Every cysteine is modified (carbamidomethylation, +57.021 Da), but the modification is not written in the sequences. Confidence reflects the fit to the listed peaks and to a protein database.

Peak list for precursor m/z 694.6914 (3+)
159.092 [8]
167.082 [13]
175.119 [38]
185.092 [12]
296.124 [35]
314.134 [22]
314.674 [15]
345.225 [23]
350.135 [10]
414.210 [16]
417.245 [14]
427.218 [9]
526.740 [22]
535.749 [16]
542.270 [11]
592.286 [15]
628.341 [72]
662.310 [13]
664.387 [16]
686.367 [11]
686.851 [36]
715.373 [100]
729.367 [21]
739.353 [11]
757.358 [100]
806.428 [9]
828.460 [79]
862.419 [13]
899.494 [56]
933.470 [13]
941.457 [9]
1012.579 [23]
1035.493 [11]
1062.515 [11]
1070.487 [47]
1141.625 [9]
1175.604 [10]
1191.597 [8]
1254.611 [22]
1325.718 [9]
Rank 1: RAADAGSQPSELAISPADVAR
Posterior probability: 0.99
PTMs: none
Calculated mass: 2081.0501 Da
Share of listed intensity explained: 81%
Source protein: Aspartyl/glutamyl-tRNA(Asn/Gln) amidotransferase subunit B (gatB, Q0RDI4)
Taxon: Frankia alni
Fragment matches:
| m/z | ion |
|---|---|
| 757.358 | b8 |
| 715.373 | y7 |
| 828.460 | y8 |
| 628.341 | y6 |
| 899.494 | y9 |
| 1070.487 | b11 |
| 175.119 | y1 |
| 296.124 | int. PSE-H2O |
| 1012.579 | y10 |
| 345.225 | y3 |
| 526.740 | b11-H2O^2 |
| 1254.611 | b13 |
| 314.134 | int. PSE |
| 729.367 | a8 |
| 414.210 | b4 |
| 535.749 | b11^2 |
| 592.286 | b12^2 |
| 314.674 | y6^2 |
| 167.082 | int. PS-H2O |
| 185.092 | int. PS |
| 542.270 | b6 |
| 739.353 | b8-H2O |
| 427.218 | int. PSEL |
| 1325.718 | y13 |
| 1141.625 | y11 |

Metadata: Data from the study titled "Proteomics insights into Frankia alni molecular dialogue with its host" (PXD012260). The biological source of the sample is Frankia alni ACN14a. Experimental condition: strain: ACN14a. Digestion: trypsin. Recorded on Q Exactive.